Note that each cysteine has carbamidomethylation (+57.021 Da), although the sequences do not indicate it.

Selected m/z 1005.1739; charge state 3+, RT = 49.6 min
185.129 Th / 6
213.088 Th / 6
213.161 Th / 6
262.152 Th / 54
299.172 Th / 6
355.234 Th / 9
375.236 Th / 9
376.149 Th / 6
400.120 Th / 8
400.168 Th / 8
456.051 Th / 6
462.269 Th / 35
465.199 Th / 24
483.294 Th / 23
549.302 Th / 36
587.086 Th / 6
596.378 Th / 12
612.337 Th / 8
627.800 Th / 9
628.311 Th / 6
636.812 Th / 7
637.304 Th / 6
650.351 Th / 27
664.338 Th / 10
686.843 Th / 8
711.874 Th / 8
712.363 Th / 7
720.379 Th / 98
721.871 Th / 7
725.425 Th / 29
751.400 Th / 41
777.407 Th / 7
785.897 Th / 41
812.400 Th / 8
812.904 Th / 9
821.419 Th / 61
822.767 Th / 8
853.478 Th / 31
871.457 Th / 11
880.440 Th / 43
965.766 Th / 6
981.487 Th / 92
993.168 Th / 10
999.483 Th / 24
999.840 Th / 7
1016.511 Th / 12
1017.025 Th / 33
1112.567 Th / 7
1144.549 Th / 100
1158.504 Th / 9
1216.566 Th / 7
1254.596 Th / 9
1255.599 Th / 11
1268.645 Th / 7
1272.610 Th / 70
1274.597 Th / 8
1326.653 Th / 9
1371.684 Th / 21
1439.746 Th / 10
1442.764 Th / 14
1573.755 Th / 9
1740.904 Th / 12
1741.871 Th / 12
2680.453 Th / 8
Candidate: ILQGALEQGSNSQLMAVQYTETTSSISR picked at isotope +1
Est. probability: 0.90
Could also be: none found
Elemental formula: C126H210N36O47S
Bonds covered: 19 of 27
Protein: Cyclic AMP-dependent transcription factor ATF-6 alpha (ATF6, P18850)
Species: Homo sapiens
Neutral mass: 3012.500 Da (M+1 peak)
Order not shown by the fragments: I1-Q3, G4-A5, G9-Q13, S27-R28
Labelled peaks:
185.129 Th / 6 int. AL
213.088 Th / 6 unassigned
213.161 Th / 6 unassigned
262.152 Th / 54 y(2)
299.172 Th / 6 int. LQG
355.234 Th / 9 b(3)
375.236 Th / 9 y(3)
376.149 Th / 6 unassigned
400.120 Th / 8 unassigned
400.168 Th / 8 unassigned
456.051 Th / 6 unassigned
462.269 Th / 35 y(4)
465.199 Th / 24 unassigned
483.294 Th / 23 b(5)
549.302 Th / 36 y(5)
587.086 Th / 6 unassigned
596.378 Th / 12 b(6)
612.337 Th / 8 unassigned
627.800 Th / 9 y(11)-H2O++
628.311 Th / 6 unassigned
636.812 Th / 7 y(11)++
637.304 Th / 6 unassigned
650.351 Th / 27 y(6)
664.338 Th / 10 unassigned
686.843 Th / 8 unassigned
711.874 Th / 8 unassigned
712.363 Th / 7 unassigned
720.379 Th / 98 unassigned
721.871 Th / 7 y(13)++
725.425 Th / 29 b(7)
751.400 Th / 41 y(7)
777.407 Th / 7 unassigned
785.897 Th / 41 unassigned
812.400 Th / 8 unassigned
812.904 Th / 9 unassigned
821.419 Th / 61 unassigned
822.767 Th / 8 unassigned
853.478 Th / 31 b(8)
871.457 Th / 11 unassigned
880.440 Th / 43 y(8)
965.766 Th / 6 unassigned
981.487 Th / 92 y(9)
993.168 Th / 10 unassigned
999.483 Th / 24 y(18)-H2O++
999.840 Th / 7 unassigned
1016.511 Th / 12 unassigned
1017.025 Th / 33 unassigned
1112.567 Th / 7 unassigned
1144.549 Th / 100 y(10)
1158.504 Th / 9 unassigned
1216.566 Th / 7 unassigned
1254.596 Th / 9 y(11)-H2O
1255.599 Th / 11 y(11)-NH3
1268.645 Th / 7 unassigned
1272.610 Th / 70 y(11)
1274.597 Th / 8 unassigned
1326.653 Th / 9 b(13)
1371.684 Th / 21 y(12)
1439.746 Th / 10 b(14)
1442.764 Th / 14 unassigned
1573.755 Th / 9 y(14)
1740.904 Th / 12 b(17)
1741.871 Th / 12 unassigned
2680.453 Th / 8 unassigned

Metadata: Taxonomy: Homo sapiens. The enzyme used for digestion was trypsin. Frag. method: HCD.